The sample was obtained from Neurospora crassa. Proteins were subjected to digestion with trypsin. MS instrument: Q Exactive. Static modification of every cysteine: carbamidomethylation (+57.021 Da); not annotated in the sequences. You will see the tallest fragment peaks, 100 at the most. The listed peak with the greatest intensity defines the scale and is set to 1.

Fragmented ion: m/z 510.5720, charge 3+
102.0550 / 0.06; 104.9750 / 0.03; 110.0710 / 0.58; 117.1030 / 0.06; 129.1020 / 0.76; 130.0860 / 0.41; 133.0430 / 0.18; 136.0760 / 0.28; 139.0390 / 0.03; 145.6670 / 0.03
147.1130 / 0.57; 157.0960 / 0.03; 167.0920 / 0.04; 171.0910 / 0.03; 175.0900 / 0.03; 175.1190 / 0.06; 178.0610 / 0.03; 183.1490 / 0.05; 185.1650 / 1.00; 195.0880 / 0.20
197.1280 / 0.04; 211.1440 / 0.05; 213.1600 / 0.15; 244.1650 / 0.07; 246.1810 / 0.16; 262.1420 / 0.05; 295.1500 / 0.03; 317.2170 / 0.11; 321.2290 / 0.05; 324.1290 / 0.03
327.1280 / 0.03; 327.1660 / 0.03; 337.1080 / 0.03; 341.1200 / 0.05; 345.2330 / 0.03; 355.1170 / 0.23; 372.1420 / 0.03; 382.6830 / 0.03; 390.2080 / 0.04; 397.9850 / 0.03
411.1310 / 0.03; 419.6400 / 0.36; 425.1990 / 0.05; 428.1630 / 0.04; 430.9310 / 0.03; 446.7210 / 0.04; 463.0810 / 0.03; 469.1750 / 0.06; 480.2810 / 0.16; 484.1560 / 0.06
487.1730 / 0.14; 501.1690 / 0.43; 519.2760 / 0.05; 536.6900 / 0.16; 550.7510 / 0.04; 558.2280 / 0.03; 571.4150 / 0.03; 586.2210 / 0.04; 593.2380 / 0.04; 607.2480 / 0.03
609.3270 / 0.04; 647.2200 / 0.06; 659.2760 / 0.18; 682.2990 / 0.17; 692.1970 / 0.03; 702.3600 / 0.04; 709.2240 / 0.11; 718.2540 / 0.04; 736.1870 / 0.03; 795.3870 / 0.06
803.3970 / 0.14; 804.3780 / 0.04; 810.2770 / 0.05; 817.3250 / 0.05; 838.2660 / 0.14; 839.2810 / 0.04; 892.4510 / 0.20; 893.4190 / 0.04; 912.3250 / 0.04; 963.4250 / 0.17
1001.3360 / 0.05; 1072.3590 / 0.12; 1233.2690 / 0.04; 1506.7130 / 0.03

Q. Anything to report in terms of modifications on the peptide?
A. Modifications to report: none.

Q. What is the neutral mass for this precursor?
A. Subtract 1.00728 from the m/z and multiply the result by 3: 1528.694 Da.

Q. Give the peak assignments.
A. 147.1130 [y1], 246.1810 [y2], 317.2170 [y3], 480.2810 [y4], 609.3270 [y5], 803.3970 [y7], 963.4250 [y8], 550.7510 [y9 2+], 659.2760 [y11 2+], 213.1600 [b2], 607.2480 [b10 2+], 129.1020 [y1-H2O], 130.0860 [y1-NH3], 185.1650 [a2], 167.0920 [int(GH-CO)], 195.0880 [int(GH)], 324.1290 [int(GHE)], 355.1170 [int(CGH)], 102.0550 [Imm-E], 110.0710 [Imm-H], 133.0430 [Imm-C(cam)], 136.0760 [Imm-Y]

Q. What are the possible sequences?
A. LVCGHCGHEYAVK
Estimated confidence: confident, 99%

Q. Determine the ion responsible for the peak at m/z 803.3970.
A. The peak at m/z 803.3970 is assigned to y7, which represents the last 7 residues (GHEYAVK), charge 1+.

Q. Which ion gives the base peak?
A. It is a2 at m/z 185.1650: the first 2 residues (LV), charge 1+, minus CO.

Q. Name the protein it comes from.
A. Multifunctional methyltransferase subunit trm112 (rmt-1, Q8X0S4), residues 102 to 114.

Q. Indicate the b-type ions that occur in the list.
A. b2 and b10.